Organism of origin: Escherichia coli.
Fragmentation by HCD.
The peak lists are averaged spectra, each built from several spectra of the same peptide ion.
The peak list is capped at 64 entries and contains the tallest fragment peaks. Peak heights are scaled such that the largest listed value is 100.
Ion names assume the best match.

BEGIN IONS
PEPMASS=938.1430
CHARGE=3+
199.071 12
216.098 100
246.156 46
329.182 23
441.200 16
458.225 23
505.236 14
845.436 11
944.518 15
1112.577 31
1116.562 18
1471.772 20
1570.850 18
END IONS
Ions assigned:
y2 +AR	246.156
y5 +SGD	505.236
y9	944.518
y11 +GD	1116.562
y14 +LNK	1471.772
y15 +V	1570.850
y21 2+	1112.577
b2 +SQ	216.098
b3 +I	329.182
b4 +E	458.225
b2-NH3	199.071
b4-NH3	441.200
Suggested sequence: SQIEMPIDDNVVLNKGDVLQVSGDAR (0.90)
Modifications: none
Molecular formula: C118H198N34O43S
Intensity explained: 97%
Cleavages seen: 10 of 25
Protein: Putative transport protein YbjL (ybjL, P60869)
Location: 337-362
Stretches of unproven order: S1-Q2, P6-V11, L13-K15, G16-D17, V18-V21, S22-D24, A25-R26